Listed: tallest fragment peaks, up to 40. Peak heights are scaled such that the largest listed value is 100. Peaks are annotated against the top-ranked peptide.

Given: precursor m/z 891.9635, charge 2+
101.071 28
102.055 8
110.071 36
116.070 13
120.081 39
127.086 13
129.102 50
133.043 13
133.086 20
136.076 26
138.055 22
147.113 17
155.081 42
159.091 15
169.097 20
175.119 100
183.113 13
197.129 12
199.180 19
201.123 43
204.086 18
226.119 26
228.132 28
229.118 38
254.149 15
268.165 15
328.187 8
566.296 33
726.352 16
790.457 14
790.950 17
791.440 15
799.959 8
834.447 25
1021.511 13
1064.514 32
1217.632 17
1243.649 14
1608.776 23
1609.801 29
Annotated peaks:
* 175.119 = y1 +R
* 566.296 = y4 +YID
* 834.447 = y13++
* 229.118 = b2 +DI
* 328.187 = b3 +V
* 1217.632 = b10
* 1064.514 = y8-NH3
* 201.123 = a2
* 197.129 = internal VP
* 228.132 = internal VQ
* 101.071 = Q immonium
* 120.081 = F immonium
* 136.076 = Y immonium
Proposed peptides:
1. DIVQFVPFRDYIDR - 90%
Modifications: none | Molecular formula: C83H123N21O23 | Theoretical neutral mass: 1781.9101 Da | Intensity explained: 45% | Bonds covered: 5 of 13 | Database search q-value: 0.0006 | Neutral mass: 1781.912 Da | Order not shown by the fragments: Q4-D10, Y11-D13

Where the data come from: Material from Mus musculus was analysed. Proteomic profiling of small extracellular vesicles secreted by maturing osteoclasts differentiated from the mouse RAW264.7 cell line with RANKL and M-CSF. A single run of the vesicle fraction was analyzed to catalogue vesicle proteins. Serial centrifugation of culture supernatant, 100,000 g pellet; NP-40 lysis, DTT/iodoacetamide, two-step trypsin digestion; C18 nanoLC 220 min gradient, Q Exactive data-dependent top15 HCD. Experimental condition: strain: RAW264.7; material: small extracellular vesicles from maturing osteoclasts; treatment: RANKL 100 ng/mL and M-CSF 10 ng/mL; medium: alpha-MEM with 10% FBS; extract: 100,000 g pellet, tryptic digest. The protein sample was treated with trypsin for digestion. Measured on Q Exactive.